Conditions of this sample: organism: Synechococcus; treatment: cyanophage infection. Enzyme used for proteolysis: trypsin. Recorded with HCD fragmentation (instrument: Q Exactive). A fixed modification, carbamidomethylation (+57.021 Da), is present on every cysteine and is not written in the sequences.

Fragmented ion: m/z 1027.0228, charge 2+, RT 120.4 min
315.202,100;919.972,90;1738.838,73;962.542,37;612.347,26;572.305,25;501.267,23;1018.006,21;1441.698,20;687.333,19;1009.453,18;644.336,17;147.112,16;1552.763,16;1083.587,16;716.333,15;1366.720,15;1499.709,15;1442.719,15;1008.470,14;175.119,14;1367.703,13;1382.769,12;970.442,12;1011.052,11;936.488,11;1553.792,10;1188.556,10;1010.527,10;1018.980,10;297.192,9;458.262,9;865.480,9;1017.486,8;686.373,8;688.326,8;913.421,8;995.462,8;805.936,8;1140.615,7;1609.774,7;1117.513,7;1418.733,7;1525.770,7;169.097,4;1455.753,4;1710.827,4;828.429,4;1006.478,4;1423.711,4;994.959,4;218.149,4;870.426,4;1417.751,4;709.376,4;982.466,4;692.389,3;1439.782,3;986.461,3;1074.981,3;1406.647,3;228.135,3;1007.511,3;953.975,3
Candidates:
1) VDLQRPGVAFGPEGEGEPAK: 0.99
Matched intensity: 59% | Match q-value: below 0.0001 | Order taken from the database: V1-D2, L3-R5, P6-V8, P12-E13
Peak labels:
mz,ion
315.20,y3
919.97,y18++
1738.84,b17
612.35,b5
501.27,y5
1018.01,prec-H2O++
1441.70,y15
687.33,y7
147.11,y1
1552.76,b15
1083.59,b10
1366.72,b13
970.44,y10
1188.56,y12
297.19,y3-H2O
865.48,b8
913.42,y9
1140.62,b11
1609.77,b16
1117.51,y11
169.10,PA internal
1423.71,b14
218.15,y2
228.14,GVA internal
953.98,b19++